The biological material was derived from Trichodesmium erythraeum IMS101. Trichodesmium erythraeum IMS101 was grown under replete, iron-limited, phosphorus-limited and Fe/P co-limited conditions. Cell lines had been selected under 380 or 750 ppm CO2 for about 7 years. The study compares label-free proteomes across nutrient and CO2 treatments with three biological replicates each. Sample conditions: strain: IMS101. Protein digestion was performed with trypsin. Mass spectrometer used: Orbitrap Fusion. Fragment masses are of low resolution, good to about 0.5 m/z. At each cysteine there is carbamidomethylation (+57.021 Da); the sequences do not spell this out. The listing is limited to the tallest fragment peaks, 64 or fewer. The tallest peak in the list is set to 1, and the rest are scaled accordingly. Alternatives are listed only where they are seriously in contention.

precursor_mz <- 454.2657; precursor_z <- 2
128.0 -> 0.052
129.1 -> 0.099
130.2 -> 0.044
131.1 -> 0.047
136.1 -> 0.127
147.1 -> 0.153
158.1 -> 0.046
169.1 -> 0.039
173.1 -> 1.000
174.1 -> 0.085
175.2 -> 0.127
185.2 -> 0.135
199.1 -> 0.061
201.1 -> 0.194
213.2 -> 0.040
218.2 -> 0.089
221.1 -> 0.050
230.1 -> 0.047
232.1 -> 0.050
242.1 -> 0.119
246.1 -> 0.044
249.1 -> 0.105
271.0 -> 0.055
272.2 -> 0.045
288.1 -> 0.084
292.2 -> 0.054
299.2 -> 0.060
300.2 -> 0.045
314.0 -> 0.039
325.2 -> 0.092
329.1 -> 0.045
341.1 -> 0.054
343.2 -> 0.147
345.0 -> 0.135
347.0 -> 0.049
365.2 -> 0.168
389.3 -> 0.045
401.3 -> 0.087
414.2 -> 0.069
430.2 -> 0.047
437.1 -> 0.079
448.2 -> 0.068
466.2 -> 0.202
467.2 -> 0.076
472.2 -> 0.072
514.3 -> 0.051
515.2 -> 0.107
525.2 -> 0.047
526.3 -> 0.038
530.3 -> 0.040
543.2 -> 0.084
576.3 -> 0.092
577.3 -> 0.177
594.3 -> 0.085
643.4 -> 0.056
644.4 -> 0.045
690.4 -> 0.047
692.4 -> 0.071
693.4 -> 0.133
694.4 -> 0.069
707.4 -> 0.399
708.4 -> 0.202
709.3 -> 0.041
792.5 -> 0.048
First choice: SILQTFAK (prob. 0.99)
Mods: none
Elemental formula: C42H70N10O12
Theoretical neutral mass: 906.5175 Da
Explained intensity: 49%
Bonds covered: 6 of 7
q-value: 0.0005
Protein: Glycogen debranching enzyme, putative (Tery_2589, Q111N8)
Species: Trichodesmium erythraeum
Measured neutral mass: 906.517 Da
Assignments:
129.1: y(1)-H2O
147.1: y(1)
173.1: a(2)
201.1: b(2)
218.2: y(2)
365.2: y(3)
448.2: y(4)-H2O
466.2: y(4)
467.2: y(4) isotope
525.2: b(5)-H2O
543.2: b(5)
576.3: y(5)-H2O
577.3: y(5)-NH3
594.3: y(5)
707.4: y(6)
708.4: y(6) isotope